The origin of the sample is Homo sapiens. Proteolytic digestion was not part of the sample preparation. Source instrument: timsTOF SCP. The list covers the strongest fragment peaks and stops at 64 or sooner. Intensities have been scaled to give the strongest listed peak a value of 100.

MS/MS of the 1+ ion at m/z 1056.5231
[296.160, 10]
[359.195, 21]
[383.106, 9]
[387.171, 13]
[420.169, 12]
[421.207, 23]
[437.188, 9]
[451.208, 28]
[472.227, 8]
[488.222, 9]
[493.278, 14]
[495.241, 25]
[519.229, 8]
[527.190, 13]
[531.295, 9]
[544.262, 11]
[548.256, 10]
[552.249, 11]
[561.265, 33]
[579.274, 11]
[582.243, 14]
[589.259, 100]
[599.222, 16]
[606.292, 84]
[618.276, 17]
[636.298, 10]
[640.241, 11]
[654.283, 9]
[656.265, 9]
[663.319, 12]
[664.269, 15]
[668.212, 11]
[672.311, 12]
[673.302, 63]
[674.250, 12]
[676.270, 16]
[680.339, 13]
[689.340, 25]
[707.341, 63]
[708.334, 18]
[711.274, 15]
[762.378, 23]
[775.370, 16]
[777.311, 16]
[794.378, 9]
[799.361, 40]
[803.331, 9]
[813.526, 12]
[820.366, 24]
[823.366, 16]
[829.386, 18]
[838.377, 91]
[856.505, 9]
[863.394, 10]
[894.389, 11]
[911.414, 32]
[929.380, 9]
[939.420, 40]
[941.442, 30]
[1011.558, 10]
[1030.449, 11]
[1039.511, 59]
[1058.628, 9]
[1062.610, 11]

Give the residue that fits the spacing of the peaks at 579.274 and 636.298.
Taking the difference yields 57.024, in agreement with glycine (G), residue mass 57.021.

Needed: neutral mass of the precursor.
1055.516 Da; that is (m/z − 1.00728) times 1.

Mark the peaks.
451.208 is y4 | 579.274 is y5 | 636.298 is y6 | 799.361 is y7 | 421.207 is b3 | 606.292 is b5 | 707.341 is b6 | 838.377 is b7 | 939.420 is b8 | 561.265 is y5-H2O | 618.276 is y6-H2O | 589.259 is b5-NH3 | 689.340 is b6-H2O | 820.366 is b7-H2O | 911.414 is a8 | 708.334 is b6 isotope

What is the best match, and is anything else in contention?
{"KEYGQTMTV": "confident, 99%"}

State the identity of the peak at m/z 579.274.
The ion at m/z 579.274 is y5, corresponding to the last 5 residues (QTMTV), charge 1+.

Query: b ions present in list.
b3, b5, b6, b7 and b8.